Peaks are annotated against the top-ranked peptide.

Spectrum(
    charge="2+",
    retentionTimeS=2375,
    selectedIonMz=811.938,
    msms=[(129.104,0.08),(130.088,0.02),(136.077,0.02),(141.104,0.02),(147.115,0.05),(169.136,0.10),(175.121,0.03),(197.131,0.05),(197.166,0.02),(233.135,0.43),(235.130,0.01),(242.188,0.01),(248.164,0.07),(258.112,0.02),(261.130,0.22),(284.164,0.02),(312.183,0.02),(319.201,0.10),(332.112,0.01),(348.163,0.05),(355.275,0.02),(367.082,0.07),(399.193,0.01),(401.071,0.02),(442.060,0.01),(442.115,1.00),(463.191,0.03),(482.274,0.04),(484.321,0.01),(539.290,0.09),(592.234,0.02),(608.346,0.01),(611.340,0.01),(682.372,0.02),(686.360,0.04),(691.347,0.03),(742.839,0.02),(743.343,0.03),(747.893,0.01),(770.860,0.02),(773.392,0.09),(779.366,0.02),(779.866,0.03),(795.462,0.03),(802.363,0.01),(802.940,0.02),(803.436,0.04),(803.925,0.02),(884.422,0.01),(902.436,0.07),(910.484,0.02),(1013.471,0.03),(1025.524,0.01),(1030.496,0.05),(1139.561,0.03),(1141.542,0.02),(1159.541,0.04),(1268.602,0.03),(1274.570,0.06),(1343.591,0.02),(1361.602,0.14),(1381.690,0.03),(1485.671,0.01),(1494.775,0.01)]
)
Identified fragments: y1 (175.121), y2 (312.183), y5 (611.340), y6 (682.372), y7 (795.462), y8 (910.484), y9 (1025.524), y10 (1139.561), y11 (1268.602), y12 (1381.690), y12++ (691.347), y13 (1494.775), y13++ (747.893), b2 (242.188), b3 (355.275), b4 (484.321), parent-H2O++ (802.940)
Match: KLLENDDLAEAVHR - 0.90
Modified residues: none
Explained intensity: 10%
Bond coverage: 11 of 13
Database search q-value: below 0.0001
Source protein: Cell division initiation protein DivIVA (C122C_1886, A0A9Q3XTJ8)
Taxon: Leuconostoc gasicomitatum
Precursor neutral mass: 1621.861 Da
Order not shown by the fragments: E10-V12
Probable co-eluting peptide: M[Oxidation]LSDEQESFGYATK, 2+, precursor 811.37. Ions: y1 (147.115), y2 (248.164), b2 (261.130), y3 (319.201), b3 (348.163), b4 (463.191), y5 (539.290), b5 (592.234), y6 (686.360), y7 (773.392), y8 (902.436), y9 (1030.496), y10 (1159.541), y11 (1274.570), y12 (1361.602)

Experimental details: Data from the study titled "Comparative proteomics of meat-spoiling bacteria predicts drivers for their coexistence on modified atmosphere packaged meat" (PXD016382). Experimental condition: material: bacterial cells; medium: meat simulation medium; time: exponential growth phase. Enzyme used for proteolysis: trypsin. MS2 spectra: HCD, acquired on Q Exactive HF-X.